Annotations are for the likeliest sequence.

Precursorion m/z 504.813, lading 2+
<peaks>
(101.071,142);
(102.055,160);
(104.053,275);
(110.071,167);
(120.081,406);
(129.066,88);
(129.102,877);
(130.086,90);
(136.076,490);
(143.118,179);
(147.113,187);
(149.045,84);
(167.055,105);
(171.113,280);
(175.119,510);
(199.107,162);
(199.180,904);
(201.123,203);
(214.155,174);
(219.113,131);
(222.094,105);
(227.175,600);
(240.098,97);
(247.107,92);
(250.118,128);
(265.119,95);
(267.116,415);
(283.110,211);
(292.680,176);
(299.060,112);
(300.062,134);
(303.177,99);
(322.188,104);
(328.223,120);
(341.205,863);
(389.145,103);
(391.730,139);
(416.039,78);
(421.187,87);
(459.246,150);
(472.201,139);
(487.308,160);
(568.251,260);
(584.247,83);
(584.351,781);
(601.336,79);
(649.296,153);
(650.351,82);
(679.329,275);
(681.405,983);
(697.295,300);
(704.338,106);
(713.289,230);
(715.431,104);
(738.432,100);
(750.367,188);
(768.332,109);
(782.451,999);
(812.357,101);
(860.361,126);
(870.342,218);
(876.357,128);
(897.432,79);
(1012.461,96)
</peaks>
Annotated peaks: y1 +R at 175.119 | y2 +Q at 303.177 | y5 +PIA at 584.351 | y5²⁺ at 292.680 | y6 +P at 681.405 | y6²⁺ at 341.205 | y7 +T at 782.451 | y7²⁺ at 391.730 | b2 +LI at 227.175 | b3 +T at 328.223 | a2 at 199.180 | int TP-CO at 171.113 | int TP at 199.107 | imm(Q) at 101.071
Candidates, best first: {"LITPPIAQR": 0.99}
Mods: none | Formula: C46H81N13O12 | Theoretical neutral mass: 1007.6128 Da | Explained intensity: 44%
Likely also present: M(ox)YEFMDR [z=2] - y3 at 421.187 | y4 at 568.251 | y5 at 697.295 | y6 at 860.361

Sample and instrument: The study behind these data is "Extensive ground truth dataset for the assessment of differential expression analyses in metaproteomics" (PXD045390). Enzyme: trypsin. Instrument: Orbitrap Exploris 480; fragmentation: HCD.